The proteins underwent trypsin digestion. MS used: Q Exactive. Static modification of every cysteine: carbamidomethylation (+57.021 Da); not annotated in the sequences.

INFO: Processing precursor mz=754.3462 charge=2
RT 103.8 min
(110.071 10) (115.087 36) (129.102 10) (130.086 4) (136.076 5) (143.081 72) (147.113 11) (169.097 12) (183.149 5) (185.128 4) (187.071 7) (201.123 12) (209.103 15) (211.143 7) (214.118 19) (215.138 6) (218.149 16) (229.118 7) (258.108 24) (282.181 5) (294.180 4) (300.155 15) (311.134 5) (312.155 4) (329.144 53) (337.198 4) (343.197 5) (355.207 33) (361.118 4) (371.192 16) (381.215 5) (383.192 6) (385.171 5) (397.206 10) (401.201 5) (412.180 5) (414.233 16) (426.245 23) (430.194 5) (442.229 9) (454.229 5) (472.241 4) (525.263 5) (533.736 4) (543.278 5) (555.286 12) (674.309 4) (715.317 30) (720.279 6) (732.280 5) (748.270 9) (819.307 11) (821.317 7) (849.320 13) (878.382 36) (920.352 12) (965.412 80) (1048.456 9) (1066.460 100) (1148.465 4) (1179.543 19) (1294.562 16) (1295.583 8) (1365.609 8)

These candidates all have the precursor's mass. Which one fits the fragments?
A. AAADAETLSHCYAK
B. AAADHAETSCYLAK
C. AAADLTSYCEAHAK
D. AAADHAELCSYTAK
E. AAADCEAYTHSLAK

Answer: C, AAADLTSYCEAHAK.

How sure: 0.99
Assignments:
110.071 → imm H
115.087 → a2
129.102 → y1-H2O
130.086 → y1-NH3
136.076 → imm Y
143.081 → b2
147.113 → y1
187.071 → AD internal
201.123 → y2-NH3
209.103 → AH internal
214.118 → b3
215.138 → LT internal
218.149 → y2
229.118 → DL internal
258.108 → AAD internal
300.155 → ADL internal
311.134 → b4-H2O
329.144 → b4
337.198 → y3-H2O
355.207 → y3
361.118 → CEA internal
371.192 → AADL internal
401.201 → ADLT internal
414.233 → a5
426.245 → y4
442.229 → b5
525.263 → b6-H2O
533.736 → y9 2+
543.278 → b6
555.286 → y5
715.317 → y6
878.382 → y7
965.412 → y8
1048.456 → y9-H2O
1066.460 → y9
1179.543 → y10
1294.562 → y11
1365.609 → y12